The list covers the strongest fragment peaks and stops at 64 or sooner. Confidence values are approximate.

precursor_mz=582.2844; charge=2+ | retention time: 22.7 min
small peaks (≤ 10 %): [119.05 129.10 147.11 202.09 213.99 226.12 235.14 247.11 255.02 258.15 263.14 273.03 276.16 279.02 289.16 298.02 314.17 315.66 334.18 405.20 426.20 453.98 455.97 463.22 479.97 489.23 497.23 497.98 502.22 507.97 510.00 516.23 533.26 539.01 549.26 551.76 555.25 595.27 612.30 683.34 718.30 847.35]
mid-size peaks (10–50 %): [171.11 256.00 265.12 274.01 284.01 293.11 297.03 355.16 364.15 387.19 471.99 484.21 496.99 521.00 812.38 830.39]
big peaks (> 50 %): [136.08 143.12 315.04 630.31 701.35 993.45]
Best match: AVYEAPQEEK
ID confidence: 99%
Chemical formula: C51H78N12O19 | Monoisotopic mass: 1162.5506 Da | Mass error: +3.1 ppm | Matched intensity: 68% | Protein's organism: Homo sapiens | Measured neutral mass: 1162.554 Da | Order taken from the database: A1-V2
Fragment annotation:
y1-H2O	129.10
imm(Y)	136.08
a2	143.12
y1	147.11
b2	171.11
int PQ	226.12
int VY-CO	235.14
y2-H2O	258.15
int VY	263.14
int YE-CO	265.12
y2	276.16
int YE	293.11
y5²⁺	315.66
b3	334.18
int PQE	355.16
int YEA	364.15
y3-H2O	387.19
y3	405.20
int EAPQ	426.20
b4	463.22
int PQEE	484.21
y8²⁺	497.23
y4-NH3	516.23
y4	533.26
y5-H2O	612.30
y5	630.31
y6-H2O	683.34
y6	701.35
y7-H2O	812.38
y7	830.39
y8	993.45

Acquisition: Sample from Homo sapiens. Tandem mass spectra were obtained by HCD.